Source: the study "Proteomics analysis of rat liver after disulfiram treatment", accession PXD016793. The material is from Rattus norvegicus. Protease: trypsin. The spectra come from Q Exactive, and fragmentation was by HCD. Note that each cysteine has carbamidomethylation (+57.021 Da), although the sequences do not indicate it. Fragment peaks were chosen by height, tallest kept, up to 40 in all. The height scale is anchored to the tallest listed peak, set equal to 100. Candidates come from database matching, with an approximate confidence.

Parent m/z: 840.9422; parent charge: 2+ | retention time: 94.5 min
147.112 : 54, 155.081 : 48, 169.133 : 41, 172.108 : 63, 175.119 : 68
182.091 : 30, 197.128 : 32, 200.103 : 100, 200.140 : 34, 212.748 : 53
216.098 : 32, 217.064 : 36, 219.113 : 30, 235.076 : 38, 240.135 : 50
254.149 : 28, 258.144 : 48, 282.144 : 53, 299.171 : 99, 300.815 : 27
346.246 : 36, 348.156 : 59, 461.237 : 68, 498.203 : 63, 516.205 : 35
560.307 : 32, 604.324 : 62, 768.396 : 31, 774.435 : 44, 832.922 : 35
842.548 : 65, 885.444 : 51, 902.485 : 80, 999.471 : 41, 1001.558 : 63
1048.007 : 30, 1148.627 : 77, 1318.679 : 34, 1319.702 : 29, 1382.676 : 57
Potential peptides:
1. QAVSM[Oxidation]FVQAVEEAKK (0.90)
Theoretical neutral mass: 1679.8553 Da | Precursor mass error: +8.7 ppm | Explained intensity: 56% | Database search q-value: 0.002 | Protein match: Alpha-aminoadipic semialdehyde dehydrogenase (Aldh7a1, Q64057) | Location: 376-390
Assigned peaks: y1 = 147.112; y3 = 346.246; y5 = 604.324; y7 = 774.435; y8 = 902.485; y9 = 1001.558; y10 = 1148.627; y12 = 1382.676; b2 = 200.103; b3 = 299.171; y14-NH3²⁺ = 768.396; b2-H2O = 182.091; b3-NH3 = 282.144; b5-NH3 = 516.205; a2 = 172.108; int(AK) = 200.140; int(SM[Oxidation]-H2O) = 217.064; int(SM[Oxidation]) = 235.076; int(AVS-H2O) = 240.135; int(AVS) = 258.144